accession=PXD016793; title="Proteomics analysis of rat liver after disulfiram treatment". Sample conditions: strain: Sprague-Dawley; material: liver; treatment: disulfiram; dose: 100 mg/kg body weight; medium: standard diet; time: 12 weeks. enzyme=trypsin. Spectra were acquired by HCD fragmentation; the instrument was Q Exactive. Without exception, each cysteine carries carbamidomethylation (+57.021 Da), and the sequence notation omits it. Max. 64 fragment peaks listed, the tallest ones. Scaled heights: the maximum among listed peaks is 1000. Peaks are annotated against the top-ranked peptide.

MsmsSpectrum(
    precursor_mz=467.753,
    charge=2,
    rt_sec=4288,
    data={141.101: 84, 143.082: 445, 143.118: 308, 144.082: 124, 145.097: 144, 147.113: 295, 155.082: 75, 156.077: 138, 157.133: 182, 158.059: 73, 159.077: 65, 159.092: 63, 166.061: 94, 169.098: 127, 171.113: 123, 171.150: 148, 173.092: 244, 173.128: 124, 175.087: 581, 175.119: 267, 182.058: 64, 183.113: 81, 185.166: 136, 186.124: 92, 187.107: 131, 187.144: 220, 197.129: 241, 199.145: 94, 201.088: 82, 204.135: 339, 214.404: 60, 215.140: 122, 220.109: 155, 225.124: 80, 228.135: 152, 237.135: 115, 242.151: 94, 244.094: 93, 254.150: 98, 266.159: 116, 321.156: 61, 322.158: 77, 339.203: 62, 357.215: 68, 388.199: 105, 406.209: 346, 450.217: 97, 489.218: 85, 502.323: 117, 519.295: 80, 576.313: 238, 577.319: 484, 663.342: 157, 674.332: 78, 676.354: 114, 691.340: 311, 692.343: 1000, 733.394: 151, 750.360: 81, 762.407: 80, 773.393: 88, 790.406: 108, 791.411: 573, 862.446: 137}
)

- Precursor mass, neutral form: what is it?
  Taking the proton mass 1.00728 off the m/z and then multiplying by 2 gives 933.491 Da.

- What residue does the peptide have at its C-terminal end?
  That is lysine (K).

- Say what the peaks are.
  147.113 (y1); 204.135 (y2); 406.209 (y3); 519.295 (y4); 576.313 (y5); 663.342 (y6); 762.407 (y7); 173.092 (b2); 186.124 (y2-18); 187.107 (y2-17); 388.199 (y3-18); 155.082 (b2-18); 254.150 (b3-18); 145.097 (a2); 357.215 (int. VSGL); 159.092 (imm W)

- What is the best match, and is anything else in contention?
  1. ATVSGLW[+15.9949]GK 0.90

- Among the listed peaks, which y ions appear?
  y1, y2, y3, y4, y5, y6 and y7.

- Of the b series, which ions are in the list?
  b2.

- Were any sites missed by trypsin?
  There are none.